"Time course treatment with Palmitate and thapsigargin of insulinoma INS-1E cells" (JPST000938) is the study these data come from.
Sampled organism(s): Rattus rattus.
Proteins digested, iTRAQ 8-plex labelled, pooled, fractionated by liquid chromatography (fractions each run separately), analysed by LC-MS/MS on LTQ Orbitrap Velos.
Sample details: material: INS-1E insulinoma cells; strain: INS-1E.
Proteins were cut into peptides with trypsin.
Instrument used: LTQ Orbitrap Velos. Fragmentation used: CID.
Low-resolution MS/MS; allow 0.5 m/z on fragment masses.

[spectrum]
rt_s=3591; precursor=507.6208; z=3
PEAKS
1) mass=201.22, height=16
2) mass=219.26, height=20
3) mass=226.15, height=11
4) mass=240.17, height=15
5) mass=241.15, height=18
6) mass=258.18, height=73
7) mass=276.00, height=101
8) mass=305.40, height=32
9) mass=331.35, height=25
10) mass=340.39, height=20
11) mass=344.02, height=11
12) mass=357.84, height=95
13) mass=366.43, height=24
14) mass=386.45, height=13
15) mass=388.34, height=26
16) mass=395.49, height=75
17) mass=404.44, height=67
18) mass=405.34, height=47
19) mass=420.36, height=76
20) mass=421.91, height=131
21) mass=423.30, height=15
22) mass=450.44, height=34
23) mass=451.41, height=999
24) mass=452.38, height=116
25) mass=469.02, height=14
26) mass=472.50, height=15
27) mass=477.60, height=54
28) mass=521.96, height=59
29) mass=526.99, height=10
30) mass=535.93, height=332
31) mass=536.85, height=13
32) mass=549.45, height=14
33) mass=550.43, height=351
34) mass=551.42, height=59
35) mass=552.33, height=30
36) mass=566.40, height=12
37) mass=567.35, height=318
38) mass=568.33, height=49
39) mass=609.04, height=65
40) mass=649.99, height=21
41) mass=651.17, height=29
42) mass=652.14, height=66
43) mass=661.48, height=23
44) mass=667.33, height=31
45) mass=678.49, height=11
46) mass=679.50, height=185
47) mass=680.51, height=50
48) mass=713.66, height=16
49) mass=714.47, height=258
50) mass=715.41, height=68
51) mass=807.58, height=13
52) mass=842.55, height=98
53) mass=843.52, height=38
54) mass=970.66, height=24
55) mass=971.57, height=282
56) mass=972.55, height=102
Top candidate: [iTRAQ8plex]-DFFQEVK[iTRAQ8plex] [99%]
Elemental formula: C57[13C]14H109N15[15N]2O19
Precursor error: -5.9 ppm
Explained intensity: 79%
Backbone bonds with an ion: 6 of 6
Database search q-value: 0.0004
From protein: Thioredoxin domain-containing protein 9 (Txndc9, Q8K581)
Observed mass: 1519.841 Da
Residues whose order the peaks leave open: none
Marked peaks: y1 (451.41), y2 (550.43), b6^2 (535.93), b2 (567.35), b5 (971.57), b3 (714.47), y3 (679.50), b4^2 (421.91), y1 isotope (452.38), b5 isotope (972.55), y2^2 (276.00), b4 (842.55), b3^2 (357.84), b1 (420.36), b3 isotope (715.41), y4^2 (404.44), y3 isotope (680.51), b2 isotope (568.33), b4 isotope (843.52), y3-H2O (661.48), y4 (807.58)